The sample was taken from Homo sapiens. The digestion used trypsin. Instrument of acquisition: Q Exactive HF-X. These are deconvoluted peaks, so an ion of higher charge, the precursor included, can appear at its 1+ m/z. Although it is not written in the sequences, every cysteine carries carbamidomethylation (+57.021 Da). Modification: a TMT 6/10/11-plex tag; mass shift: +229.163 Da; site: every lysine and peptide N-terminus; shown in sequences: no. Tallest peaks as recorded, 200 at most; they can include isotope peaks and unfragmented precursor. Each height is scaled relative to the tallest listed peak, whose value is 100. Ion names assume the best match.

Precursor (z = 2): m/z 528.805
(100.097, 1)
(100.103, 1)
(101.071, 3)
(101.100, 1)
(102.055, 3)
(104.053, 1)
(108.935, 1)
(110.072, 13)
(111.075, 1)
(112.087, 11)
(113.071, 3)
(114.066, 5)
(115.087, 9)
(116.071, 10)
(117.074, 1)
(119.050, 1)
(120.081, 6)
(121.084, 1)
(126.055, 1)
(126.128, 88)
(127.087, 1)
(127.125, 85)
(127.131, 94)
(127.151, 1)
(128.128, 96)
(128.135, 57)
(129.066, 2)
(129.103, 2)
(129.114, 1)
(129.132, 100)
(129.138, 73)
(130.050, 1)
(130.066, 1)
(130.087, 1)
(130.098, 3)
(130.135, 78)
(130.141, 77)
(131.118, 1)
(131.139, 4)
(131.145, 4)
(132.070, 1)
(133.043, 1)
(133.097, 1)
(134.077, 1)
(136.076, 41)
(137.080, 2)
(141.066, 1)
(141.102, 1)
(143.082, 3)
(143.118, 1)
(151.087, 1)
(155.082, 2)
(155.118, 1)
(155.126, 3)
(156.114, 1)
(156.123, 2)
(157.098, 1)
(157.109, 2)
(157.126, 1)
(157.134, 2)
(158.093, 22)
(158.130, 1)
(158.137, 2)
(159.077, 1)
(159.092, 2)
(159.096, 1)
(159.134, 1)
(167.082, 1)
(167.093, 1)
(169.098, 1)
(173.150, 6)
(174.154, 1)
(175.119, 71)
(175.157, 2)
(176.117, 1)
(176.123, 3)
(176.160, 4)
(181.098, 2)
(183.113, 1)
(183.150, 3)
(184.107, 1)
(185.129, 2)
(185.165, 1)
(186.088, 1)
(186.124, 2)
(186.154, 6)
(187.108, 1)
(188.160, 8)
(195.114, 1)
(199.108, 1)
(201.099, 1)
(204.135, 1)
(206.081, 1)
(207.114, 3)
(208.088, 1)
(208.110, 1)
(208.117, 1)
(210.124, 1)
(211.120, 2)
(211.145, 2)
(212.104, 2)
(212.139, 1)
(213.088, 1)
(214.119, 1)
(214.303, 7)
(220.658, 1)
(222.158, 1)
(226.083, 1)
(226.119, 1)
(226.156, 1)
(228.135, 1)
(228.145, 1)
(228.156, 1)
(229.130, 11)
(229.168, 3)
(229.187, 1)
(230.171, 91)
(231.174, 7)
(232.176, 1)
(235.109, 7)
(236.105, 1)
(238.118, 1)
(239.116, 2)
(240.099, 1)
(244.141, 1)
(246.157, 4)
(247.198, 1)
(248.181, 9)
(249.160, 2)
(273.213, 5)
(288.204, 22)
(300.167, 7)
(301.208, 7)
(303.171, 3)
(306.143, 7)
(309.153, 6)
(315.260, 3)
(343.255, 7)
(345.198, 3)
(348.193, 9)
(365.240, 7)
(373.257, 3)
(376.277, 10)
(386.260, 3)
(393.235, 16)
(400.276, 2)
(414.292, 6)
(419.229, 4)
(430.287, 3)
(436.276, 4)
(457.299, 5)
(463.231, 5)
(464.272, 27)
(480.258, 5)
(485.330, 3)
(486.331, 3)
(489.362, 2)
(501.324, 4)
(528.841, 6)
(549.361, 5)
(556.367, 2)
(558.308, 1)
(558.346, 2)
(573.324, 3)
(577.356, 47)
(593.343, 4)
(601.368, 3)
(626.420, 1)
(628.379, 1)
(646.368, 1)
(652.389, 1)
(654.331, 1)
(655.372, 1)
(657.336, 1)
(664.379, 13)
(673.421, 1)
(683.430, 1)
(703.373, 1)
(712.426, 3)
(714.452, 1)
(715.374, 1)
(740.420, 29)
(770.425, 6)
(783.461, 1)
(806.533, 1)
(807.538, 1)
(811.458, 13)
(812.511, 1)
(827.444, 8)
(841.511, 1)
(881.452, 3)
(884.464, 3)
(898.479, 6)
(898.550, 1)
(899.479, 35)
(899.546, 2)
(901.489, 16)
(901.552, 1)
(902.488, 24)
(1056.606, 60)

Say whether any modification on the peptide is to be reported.
Negative.

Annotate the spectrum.
175.119,y1 +R
246.157,y2 +A
480.258,y4 +YA
593.343,y5 +L
664.379,y6 +A
393.235,b1 +Y
464.272,b2 +A
577.356,b3 +L
740.420,b4 +Y
811.458,b5 +A
157.109,y1-18
158.093,y1-17
228.145,y2-18
229.130,y2-17
300.167,y3-17
463.231,y4-17
365.240,a1
436.276,a2
549.361,a3
712.426,a4
783.461,a5
1056.606,p
306.143,internal YAA
348.193,internal ALY
419.229,internal ALYA
112.087,R-17 immonium
129.114,R immonium
136.076,Y immonium
230.171,whole tag
126.128,reporter ion
127.125,reporter ion
127.131,reporter ion
128.128,reporter ion
128.135,reporter ion
129.132,reporter ion
129.138,reporter ion
130.135,reporter ion
130.141,reporter ion
131.139,reporter ion
131.145,reporter ion
137.080,Y immonium M+1
176.123,y1 M+1
231.174,whole tag M+1
232.176,whole tag M+2

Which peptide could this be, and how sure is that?
YALYAAR
Match confidence: almost certain, 98%
Other contenders: none in contention